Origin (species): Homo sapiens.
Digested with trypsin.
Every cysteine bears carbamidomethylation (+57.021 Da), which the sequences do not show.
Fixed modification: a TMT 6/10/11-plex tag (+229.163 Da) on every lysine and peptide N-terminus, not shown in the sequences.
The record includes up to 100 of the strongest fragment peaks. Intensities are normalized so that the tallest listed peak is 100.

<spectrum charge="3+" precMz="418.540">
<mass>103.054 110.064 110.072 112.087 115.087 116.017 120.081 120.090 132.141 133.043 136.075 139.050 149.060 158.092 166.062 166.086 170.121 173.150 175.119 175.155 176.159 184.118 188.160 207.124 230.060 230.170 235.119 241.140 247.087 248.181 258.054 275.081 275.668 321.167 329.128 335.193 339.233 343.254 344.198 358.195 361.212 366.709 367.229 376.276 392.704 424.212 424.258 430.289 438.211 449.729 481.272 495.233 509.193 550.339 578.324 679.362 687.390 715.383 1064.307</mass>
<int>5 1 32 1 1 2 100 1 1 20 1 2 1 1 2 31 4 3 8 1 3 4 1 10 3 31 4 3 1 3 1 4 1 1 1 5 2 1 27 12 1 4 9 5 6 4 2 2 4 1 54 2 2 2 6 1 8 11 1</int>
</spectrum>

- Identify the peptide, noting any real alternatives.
  1. HGGPHCNVF: firm, 99%

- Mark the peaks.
  166.086 y1; 367.229 b1; 184.118 b1++; 481.272 b3; 241.140 b3++; 578.324 b4; 715.383 b5; 358.195 b5++; 438.211 b6++; 495.233 b7++; 339.233 a1; 687.390 a5; 207.124 int PH-CO; 235.119 int PH; 247.087 int CN-CO; 275.081 int CN; 509.193 int PHCN; 110.072 immonium H; 120.081 immonium F; 133.043 immonium C(cam); 230.170 tag ion

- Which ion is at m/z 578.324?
  The peak at m/z 578.324 is assigned to b4, which represents the first 4 residues (HGGP), charge 1+.

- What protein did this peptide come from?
  Isoform IB of Tyrosine-protein kinase ABL1 (ABL1, P00519-2), residues 34 to 42.